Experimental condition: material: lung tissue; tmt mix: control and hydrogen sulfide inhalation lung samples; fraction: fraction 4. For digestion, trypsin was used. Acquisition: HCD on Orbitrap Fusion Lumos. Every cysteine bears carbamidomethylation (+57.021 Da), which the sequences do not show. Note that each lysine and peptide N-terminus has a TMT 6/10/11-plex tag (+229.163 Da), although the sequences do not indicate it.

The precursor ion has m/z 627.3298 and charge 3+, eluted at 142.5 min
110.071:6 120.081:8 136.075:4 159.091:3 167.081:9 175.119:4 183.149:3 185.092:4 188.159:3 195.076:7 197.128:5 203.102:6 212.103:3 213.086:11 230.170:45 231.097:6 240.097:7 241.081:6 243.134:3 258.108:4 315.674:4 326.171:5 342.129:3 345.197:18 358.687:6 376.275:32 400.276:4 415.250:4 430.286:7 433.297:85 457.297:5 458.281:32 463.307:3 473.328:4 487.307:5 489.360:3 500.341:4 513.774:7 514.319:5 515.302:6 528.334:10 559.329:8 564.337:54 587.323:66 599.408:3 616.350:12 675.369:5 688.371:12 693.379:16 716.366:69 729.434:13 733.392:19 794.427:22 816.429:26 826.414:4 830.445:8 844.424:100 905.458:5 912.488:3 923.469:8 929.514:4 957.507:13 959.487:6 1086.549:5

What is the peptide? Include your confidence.
DLEEQIETEMGK (prob. 0.99)

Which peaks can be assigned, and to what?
[(203.102, "int ET-CO"), (213.086, "int ET-H2O"), (230.170, "whole tag"), (231.097, "int ET"), (240.097, "int EQ-H2O"), (243.134, "int LE"), (258.108, "int EQ"), (345.197, "b1"), (376.275, "y1"), (430.286, "a2"), (433.297, "y2"), (458.281, "b2"), (559.329, "a3"), (564.337, "y3"), (587.323, "b3"), (675.369, "y4-H2O"), (688.371, "a4"), (693.379, "y4"), (716.366, "b4"), (794.427, "y5"), (816.429, "a5"), (826.414, "b5-H2O"), (844.424, "b5"), (905.458, "y6-H2O"), (923.469, "y6"), (929.514, "a6"), (957.507, "b6"), (1086.549, "b7")]

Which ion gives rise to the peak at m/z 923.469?
The ion observed at m/z 923.469 is y6. It represents the last 6 residues (ETEMGK), charge 1+.

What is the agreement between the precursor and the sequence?
The theoretical m/z is 627.3290, which gives an error of +1.3 ppm.

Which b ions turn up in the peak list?
b1, b2, b3, b4, b5, b6 and b7.